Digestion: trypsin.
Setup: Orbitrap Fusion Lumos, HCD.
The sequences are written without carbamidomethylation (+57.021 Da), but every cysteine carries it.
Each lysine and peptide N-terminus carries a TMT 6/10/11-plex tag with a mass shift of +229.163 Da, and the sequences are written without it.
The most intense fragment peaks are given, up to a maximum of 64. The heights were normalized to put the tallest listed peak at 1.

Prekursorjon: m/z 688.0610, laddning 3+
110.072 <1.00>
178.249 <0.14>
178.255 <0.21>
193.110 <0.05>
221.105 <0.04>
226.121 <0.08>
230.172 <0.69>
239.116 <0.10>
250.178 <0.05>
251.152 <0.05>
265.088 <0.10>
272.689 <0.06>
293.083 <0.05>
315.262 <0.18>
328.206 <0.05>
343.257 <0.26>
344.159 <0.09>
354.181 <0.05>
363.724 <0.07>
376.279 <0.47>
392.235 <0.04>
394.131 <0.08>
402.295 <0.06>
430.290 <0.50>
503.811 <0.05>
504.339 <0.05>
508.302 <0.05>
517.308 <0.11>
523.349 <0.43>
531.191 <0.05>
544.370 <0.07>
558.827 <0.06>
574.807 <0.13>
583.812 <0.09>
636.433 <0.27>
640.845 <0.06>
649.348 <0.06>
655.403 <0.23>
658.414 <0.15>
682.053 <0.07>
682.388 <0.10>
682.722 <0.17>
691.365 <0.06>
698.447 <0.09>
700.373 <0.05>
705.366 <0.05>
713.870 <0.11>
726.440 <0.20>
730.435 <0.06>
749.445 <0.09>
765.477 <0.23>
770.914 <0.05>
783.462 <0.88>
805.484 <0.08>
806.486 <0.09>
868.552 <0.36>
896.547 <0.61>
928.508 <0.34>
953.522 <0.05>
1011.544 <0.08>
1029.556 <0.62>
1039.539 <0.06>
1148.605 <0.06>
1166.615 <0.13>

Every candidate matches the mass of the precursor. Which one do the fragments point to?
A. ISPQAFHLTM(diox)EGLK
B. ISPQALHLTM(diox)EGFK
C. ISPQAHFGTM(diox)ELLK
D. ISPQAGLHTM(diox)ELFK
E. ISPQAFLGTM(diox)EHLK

Best fit: D
The number of matched b and y ions is 5 for A, 6 for B, 5 for C, 17 for D and 5 for E.

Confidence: 0.90
Ion assignments: [(110.072, "imm. H"), (221.105, "int. HT-H2O"), (226.121, "int. PQ"), (230.172, "tag ion"), (239.116, "int. HT"), (251.152, "int. LH"), (265.088, "int. TM(diox)"), (293.083, "int. M(diox)E"), (315.262, "a1"), (343.257, "b1"), (354.181, "int. PQAG"), (376.279, "y1"), (394.131, "int. TM(diox)E"), (402.295, "a2"), (430.290, "b2"), (508.302, "b8-H2O++"), (517.308, "b8++"), (523.349, "y2"), (531.191, "int. HTM(diox)E"), (558.827, "b9-H2O++"), (574.807, "y7-H2O++"), (583.812, "y7++"), (636.433, "y3"), (649.348, "b10++"), (655.403, "b4"), (682.053, "precursor-H2O+++"), (682.388, "precursor-NH3+++"), (682.722, "precursor-NH3+++ isotope"), (698.447, "a5"), (713.870, "b11++"), (726.440, "b5"), (765.477, "y4"), (783.462, "b6"), (868.552, "a7"), (896.547, "b7"), (928.508, "y5"), (1011.544, "y6-H2O"), (1029.556, "y6"), (1148.605, "y7-H2O"), (1166.615, "y7")]